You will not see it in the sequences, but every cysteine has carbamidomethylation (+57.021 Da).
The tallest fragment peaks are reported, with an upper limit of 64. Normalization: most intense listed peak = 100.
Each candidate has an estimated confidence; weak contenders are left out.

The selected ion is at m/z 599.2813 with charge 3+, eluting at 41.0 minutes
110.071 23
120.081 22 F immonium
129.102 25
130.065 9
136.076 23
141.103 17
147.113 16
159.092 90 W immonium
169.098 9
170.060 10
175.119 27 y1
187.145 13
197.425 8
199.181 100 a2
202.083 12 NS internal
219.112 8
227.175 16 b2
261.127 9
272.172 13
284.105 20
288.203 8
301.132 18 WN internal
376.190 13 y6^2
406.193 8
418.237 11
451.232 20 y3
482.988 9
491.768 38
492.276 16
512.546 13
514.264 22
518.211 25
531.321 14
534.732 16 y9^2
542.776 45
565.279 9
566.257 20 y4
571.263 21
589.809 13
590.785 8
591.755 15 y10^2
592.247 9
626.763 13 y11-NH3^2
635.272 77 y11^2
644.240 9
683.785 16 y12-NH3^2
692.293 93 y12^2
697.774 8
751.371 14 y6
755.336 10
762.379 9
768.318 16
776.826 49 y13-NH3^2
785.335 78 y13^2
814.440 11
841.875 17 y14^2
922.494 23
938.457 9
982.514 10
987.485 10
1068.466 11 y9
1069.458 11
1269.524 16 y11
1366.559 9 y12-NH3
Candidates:
1. LLWNSNSDDGKDFER: near certain
Modifications: none; Monoisotopic mass: 1794.8173 Da; Taxon: Mus musculus; Residues whose order the peaks leave open: S7-D9, G10-K11, F13-E14

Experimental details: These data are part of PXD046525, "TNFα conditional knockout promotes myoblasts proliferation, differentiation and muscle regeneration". The material is from Mus musculus. Sample conditions: material: primary myoblasts; genotype: floxed control (Tnf flox); time: 2 days differentiation; extract: cytoplasmic protein fraction. Enzymatic digestion was performed using trypsin. The peptide ions were fragmented by HCD; the mass spectrometer was Orbitrap Exploris 480.